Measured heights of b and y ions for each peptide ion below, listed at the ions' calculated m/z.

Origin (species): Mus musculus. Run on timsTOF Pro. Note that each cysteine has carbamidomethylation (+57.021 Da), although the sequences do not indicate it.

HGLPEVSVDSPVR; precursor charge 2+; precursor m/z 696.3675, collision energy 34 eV
308.172	100	b3
371.240	52	y3
405.224	40	b4
458.272	57	y4
534.267	45	b5
573.299	9	y5
633.336	25	b6
672.367	46	y6
720.367	35	b7
759.400	39	y7
819.436	48	b8
858.468	63	y8
934.463	50	b9
987.511	53	y9
1084.563	75	y10

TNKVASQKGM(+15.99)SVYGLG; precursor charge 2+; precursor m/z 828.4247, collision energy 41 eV
344.193	60	b3
409.208	95	y4
443.261	100	b4
508.277	30	y5
514.298	83	b5
601.330	72	b6
729.389	11	b7
799.365	26	y8
927.460	57	y9

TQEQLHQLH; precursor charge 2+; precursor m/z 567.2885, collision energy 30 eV
359.156	66	b3
397.219	83	y3
487.215	17	b4
534.278	80	y4
600.299	69	b5
737.358	34	b6
775.421	100	y6
865.416	68	b7
904.464	78	y7
978.500	32	b8

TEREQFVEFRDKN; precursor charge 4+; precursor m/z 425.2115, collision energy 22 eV
322.654	66	b5 2+
376.183	55	y3
387.199	36	b3
396.188	87	b6 2+
404.701	40	y6 2+
445.722	71	b7 2+
454.235	69	y7 2+
516.241	48	b4
527.769	53	y8 2+
532.284	37	y4
583.777	15	b9 2+
644.300	42	b5
679.352	17	y5
734.371	44	y11 2+
791.368	100	b6
808.395	73	y6
890.437	30	b7
907.463	31	y7
1054.532	20	y8

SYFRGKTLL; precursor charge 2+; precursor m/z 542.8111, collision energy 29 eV
398.171	32	b3
531.350	17	y5
554.272	48	b4
611.294	30	b5
687.451	32	y6
739.389	100	b6
834.520	63	y7
840.436	61	b7
953.520	52	b8
997.583	28	y8

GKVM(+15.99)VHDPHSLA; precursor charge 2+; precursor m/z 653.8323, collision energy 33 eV
432.228	23	b4
524.283	55	y5
639.310	26	y6
668.355	44	b6
776.369	61	y7
783.382	100	b7
875.437	20	y8
1022.472	39	y9

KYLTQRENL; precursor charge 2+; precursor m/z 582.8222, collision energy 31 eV
405.250	34	b3
506.297	40	b4
531.289	31	y4
634.356	15	b5
659.347	19	y5
760.395	86	y6
790.457	29	b6
873.479	71	y7
919.500	32	b7
1036.542	100	y8